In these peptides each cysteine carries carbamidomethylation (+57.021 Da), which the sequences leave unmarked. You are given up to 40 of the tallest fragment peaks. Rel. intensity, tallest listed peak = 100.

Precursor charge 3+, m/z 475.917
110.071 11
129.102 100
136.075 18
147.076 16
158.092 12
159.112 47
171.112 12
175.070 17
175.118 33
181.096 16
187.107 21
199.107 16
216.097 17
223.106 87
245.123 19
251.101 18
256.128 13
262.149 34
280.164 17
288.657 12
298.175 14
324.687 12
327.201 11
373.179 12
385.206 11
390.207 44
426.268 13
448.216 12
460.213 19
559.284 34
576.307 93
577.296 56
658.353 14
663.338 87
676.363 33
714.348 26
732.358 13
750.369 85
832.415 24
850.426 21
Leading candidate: SYKPTVSSVSQSR
Est. probability: 99%
Chemical formula: C60H100N18O22
Theoretical neutral mass: 1424.7260 Da
Matched intensity: 85%
Backbone bonds with an ion: 8 of 12
Protein match: Interferon-induced protein 44-like (LOC115591089, A0A671V4W5)
Protein positions: 292-304
Organism: Sparus aurata
Residues whose order the peaks leave open: S1-Y2, K3-T5, V9-S10
Assigned peaks:
* 576.307 = y5
* 663.338 = y6
* 223.106 = a2
* 750.369 = y7
* 577.296 = b5
* 159.112 = VS-CO internal
* 390.207 = y3
* 262.149 = y2
* 559.284 = b5-H2O
* 676.363 = b6
* 175.118 = y1
* 832.415 = b8-H2O
* 187.107 = VS internal
* 850.426 = b8
* 460.213 = y4-NH3
* 245.123 = y2-NH3
* 251.101 = b2
* 136.075 = immonium Y
* 216.097 = SQ internal
* 280.164 = PTV-H2O internal
* 175.070 = SS internal
* 181.096 = b3-H2O++
* 199.107 = PT internal
* 147.076 = SS-CO internal
* 658.353 = b6-H2O
* 298.175 = PTV internal
* 732.358 = y7-H2O
* 426.268 = KPTV internal
* 158.092 = y1-NH3
* 373.179 = y3-NH3
* 171.112 = PT-CO internal
* 288.657 = y5++
* 385.206 = PTVS internal
* 327.201 = KPT internal

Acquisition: Material from Sparus aurata was analysed. Sample conditions: material: skin mucus; treatment: hypoxia. The digest was prepared with trypsin. Spectra from Q Exactive.